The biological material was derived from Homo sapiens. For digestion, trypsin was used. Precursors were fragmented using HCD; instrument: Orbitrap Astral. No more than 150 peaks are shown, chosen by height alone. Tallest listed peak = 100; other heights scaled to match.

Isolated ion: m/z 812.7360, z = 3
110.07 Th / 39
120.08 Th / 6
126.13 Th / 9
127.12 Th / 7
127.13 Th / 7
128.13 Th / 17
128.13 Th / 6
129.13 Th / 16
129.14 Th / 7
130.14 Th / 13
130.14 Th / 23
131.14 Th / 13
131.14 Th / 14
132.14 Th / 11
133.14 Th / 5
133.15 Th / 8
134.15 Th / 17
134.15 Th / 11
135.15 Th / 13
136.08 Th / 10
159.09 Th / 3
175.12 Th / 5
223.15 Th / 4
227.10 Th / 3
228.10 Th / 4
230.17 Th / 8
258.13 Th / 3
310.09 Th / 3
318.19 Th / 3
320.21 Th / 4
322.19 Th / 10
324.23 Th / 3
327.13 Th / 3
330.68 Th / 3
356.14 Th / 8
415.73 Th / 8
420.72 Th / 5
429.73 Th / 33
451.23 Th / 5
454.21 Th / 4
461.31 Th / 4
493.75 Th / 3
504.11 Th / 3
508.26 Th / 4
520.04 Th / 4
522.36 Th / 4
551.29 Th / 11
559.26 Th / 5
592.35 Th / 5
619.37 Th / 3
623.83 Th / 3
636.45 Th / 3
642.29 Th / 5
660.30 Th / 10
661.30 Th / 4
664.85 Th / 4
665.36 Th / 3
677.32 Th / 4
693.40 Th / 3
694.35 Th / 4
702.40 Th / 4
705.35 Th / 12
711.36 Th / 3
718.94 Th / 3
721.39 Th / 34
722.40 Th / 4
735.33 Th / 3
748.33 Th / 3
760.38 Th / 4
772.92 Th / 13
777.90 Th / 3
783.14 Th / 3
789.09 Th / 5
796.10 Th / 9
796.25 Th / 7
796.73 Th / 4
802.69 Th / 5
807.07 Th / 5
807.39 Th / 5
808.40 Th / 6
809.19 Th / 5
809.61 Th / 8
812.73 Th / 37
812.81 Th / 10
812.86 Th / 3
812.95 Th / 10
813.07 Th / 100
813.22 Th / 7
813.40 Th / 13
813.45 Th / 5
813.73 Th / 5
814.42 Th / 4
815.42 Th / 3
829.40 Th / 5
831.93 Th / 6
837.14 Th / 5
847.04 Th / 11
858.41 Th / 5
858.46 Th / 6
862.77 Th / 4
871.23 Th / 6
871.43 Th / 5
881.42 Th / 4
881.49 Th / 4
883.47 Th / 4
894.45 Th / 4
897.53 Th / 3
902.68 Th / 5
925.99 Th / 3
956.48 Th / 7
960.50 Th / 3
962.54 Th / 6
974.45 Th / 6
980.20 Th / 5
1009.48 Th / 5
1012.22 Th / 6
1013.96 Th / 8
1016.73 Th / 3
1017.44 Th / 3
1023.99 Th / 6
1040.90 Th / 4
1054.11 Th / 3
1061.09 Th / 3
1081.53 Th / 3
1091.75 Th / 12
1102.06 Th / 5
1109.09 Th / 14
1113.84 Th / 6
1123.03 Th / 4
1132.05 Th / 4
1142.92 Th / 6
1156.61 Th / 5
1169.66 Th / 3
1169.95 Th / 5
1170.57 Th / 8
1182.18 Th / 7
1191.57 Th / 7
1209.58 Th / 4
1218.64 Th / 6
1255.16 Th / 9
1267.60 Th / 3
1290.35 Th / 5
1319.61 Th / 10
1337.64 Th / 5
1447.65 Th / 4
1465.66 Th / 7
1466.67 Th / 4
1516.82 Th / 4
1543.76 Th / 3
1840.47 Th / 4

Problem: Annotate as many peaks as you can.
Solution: 175.12 y1 +R | 322.19 y2 +F | 451.23 y3 +E | 677.32 y5 +PE | 881.42 y7 +GF | 1009.48 y8 +Q | 1465.66 y12 | 858.41 y14++ +HL | 461.31 b2 +[TMTpro]-GV | 592.35 b3 +M | 721.39 b4 +E | 858.46 b5 +H | 429.73 b5++ | 660.30 y5-NH3 | 1319.61 y11-NH3 | 1447.65 y12-H2O | 420.72 b5-H2O++ | 705.35 b10-H2O++ | 871.43 b13-H2O++ | 1123.03 b17-NH3++ | 807.07 precursor-NH3+++ | 812.73 precursor+++ | 356.14 internal-PEE | 110.07 immonium H | 120.08 immonium F | 126.13 tag reporter | 127.12 tag reporter | 127.13 tag reporter | 128.13 tag reporter | 128.13 tag reporter | 129.13 tag reporter | 129.14 tag reporter | 130.14 tag reporter | 130.14 tag reporter | 131.14 tag reporter | 131.14 tag reporter | 132.14 tag reporter | 133.14 tag reporter | 133.15 tag reporter | 134.15 tag reporter | 134.15 tag reporter | 135.15 tag reporter | 661.30 y5-NH3 13C | 1466.67 y12 13C

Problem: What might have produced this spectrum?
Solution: [TMTpro]-GVMEHLEQQAQGFPEEFR
Certainty: 99%
Close rivals: none found